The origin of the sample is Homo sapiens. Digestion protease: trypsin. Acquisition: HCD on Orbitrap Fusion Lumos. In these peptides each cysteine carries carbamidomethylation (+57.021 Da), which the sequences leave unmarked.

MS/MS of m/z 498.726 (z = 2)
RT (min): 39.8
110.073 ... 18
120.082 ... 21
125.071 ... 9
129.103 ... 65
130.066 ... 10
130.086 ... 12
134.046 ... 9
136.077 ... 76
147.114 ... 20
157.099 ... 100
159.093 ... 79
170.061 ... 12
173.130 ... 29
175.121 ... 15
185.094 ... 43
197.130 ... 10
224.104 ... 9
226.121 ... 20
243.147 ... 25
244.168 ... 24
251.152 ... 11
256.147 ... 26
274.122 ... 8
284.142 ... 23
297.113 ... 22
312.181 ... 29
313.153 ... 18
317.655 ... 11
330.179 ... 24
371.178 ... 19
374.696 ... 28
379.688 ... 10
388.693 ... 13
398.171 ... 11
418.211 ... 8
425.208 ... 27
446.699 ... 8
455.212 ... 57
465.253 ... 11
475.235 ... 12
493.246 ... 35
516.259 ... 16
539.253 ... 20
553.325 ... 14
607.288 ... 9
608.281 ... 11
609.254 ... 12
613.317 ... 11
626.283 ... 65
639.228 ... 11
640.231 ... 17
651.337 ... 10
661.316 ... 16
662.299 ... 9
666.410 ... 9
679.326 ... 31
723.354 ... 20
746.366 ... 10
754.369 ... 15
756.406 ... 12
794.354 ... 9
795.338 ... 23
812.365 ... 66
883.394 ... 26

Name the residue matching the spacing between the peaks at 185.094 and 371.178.
A difference of 186.084 is observed; it matches tryptophan (W), residue mass 186.079.

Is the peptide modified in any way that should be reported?
No, none.

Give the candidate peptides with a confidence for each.
SPWSNKYD (probable)

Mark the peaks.
ion	m/z
y1	134.05
imm(Y)	136.08
a2	157.10
imm(W)	159.09
b2	185.09
internal NK	243.15
internal PW-CO	256.15
internal WS	274.12
internal PW	284.14
y2	297.11
internal SNK	330.18
b3	371.18
y6-NH3²⁺	398.17
y3	425.21
y7-NH3²⁺	446.70
y7²⁺	455.21
internal SNKY	493.25
internal WSNK	516.26
y4	539.25
y5-H2O	608.28
y5-NH3	609.25
internal PWSNK	613.32
y5	626.28
y6-H2O	794.35
y6-NH3	795.34
y6	812.37

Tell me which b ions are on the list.
b2 and b3.

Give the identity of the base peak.
The peak at m/z 157.099 comes from a2, that is, the first 2 residues (SP), charge 1+, minus CO.

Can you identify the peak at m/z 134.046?
You are looking at y1 at m/z 134.046, which corresponds to the last residue (D), charge 1+.